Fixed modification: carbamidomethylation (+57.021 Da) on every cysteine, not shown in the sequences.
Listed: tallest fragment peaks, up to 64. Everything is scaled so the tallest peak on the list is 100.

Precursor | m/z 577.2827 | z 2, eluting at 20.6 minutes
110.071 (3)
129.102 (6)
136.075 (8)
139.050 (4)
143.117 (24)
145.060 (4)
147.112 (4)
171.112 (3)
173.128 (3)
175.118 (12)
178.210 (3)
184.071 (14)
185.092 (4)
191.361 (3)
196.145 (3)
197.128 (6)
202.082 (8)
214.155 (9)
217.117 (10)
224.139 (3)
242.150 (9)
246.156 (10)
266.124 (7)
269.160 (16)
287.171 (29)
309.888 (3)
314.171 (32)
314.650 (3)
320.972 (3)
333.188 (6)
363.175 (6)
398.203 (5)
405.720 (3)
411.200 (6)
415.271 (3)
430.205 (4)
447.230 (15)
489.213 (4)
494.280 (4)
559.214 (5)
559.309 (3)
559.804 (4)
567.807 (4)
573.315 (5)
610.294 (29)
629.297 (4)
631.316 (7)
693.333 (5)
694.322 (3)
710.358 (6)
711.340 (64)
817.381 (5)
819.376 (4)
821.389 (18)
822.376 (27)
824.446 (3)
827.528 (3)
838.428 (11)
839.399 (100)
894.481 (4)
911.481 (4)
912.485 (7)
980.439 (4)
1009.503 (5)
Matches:
- GSGIQTYNSAR [very high]
Calculated monoisotopic mass: 1152.5523 Da | Share of listed intensity explained: 57% | From protein: Peptidase family M4, thermolysin (Fjoh_0886, A5FLJ5) | Location: 284-294 | Taxon: Flavobacterium johnsoniae | Measured neutral mass: 1152.551 Da
Fragment ions: 839.399 (y7), 711.340 (y6), 610.294 (y5), 822.376 (y7-NH3), 143.117 (int. GI-CO), 447.230 (y4), 184.071 (b3-H2O), 175.118 (y1), 246.156 (y2), 214.155 (int. IQ-CO), 242.150 (int. IQ), 136.075 (Imm-Y), 202.082 (b3), 333.188 (y3), 411.200 (y7-H2O^2), 693.333 (y6-H2O), 1009.503 (y9), 430.205 (y4-NH3), 145.060 (b2), 171.112 (int. GI)

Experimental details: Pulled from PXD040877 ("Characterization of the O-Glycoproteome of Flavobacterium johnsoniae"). Sample organism: Flavobacterium johnsoniae UW101. Sample details: strain: UW101; extract: SDS-PAGE gel bands, trypsin digest. Digestion of the proteins employed trypsin. Analysis was carried out on Orbitrap Fusion Lumos.